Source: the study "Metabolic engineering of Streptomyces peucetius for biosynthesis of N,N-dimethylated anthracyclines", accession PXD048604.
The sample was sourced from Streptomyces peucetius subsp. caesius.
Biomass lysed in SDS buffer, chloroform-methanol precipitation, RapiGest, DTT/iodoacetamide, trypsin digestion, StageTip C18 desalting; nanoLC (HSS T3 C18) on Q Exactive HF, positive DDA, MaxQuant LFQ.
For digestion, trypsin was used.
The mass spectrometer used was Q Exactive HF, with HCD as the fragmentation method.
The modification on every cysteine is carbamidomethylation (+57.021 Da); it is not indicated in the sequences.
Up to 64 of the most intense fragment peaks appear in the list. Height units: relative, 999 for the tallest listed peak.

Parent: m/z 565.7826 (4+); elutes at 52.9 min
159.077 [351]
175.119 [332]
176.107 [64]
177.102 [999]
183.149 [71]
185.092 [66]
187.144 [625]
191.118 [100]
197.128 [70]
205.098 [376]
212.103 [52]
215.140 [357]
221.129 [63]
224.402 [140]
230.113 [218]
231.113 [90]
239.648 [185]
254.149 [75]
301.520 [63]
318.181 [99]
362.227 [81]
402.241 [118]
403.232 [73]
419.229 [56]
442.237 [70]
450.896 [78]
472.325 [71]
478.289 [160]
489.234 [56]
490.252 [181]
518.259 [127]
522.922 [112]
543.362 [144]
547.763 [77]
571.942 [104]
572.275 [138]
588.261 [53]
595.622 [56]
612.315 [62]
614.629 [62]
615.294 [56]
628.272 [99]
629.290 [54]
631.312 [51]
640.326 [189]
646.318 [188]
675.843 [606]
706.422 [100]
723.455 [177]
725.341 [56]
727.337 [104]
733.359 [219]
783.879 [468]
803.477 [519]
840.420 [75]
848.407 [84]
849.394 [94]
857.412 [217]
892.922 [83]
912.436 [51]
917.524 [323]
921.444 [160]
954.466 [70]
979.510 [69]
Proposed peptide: GFLTGAFTDAGKDLSEGDFRR (99%)
Theoretical neutral mass: 2259.0920 Da | Error: +4.1 ppm | Explained intensity: 67% | Bond coverage: 13 of 20 | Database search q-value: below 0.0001
Peak annotations:
159.077 [351] internal-TG
175.119 [332] y1
176.107 [64] unknown
177.102 [999] a2
183.149 [71] unknown
185.092 [66] unknown
187.144 [625] internal-LT-CO
191.118 [100] unknown
197.128 [70] internal-LT-H2O
205.098 [376] b2
212.103 [52] internal-TGA-H2O
215.140 [357] internal-LT
221.129 [63] unknown
224.402 [140] unknown
230.113 [218] internal-TGA
231.113 [90] unknown
239.648 [185] y3²⁺
254.149 [75] unknown
301.520 [63] unknown
318.181 [99] b3
362.227 [81] unknown
402.241 [118] unknown
403.232 [73] unknown
419.229 [56] b4
442.237 [70] unknown
450.896 [78] y12³⁺
472.325 [71] unknown
478.289 [160] y3
489.234 [56] y13³⁺
490.252 [181] y8²⁺
518.259 [127] unknown
522.922 [112] y14³⁺
543.362 [144] unknown
547.763 [77] y9²⁺
571.942 [104] y15³⁺
572.275 [138] y15³⁺ 13C
588.261 [53] unknown
595.622 [56] y16³⁺
612.315 [62] unknown
614.629 [62] y17³⁺
615.294 [56] unknown
628.272 [99] unknown
629.290 [54] unknown
631.312 [51] y11-H2O²⁺
640.326 [189] y11²⁺
646.318 [188] unknown
675.843 [606] y12²⁺
706.422 [100] unknown
723.455 [177] unknown
725.341 [56] unknown
727.337 [104] unknown
733.359 [219] y13²⁺
783.879 [468] y14²⁺
803.477 [519] unknown
840.420 [75] unknown
848.407 [84] y7-H2O
849.394 [94] y7-NH3
857.412 [217] y15²⁺
892.922 [83] y16²⁺
912.436 [51] y17-H2O²⁺
917.524 [323] unknown
921.444 [160] y17²⁺
954.466 [70] unknown
979.510 [69] unknown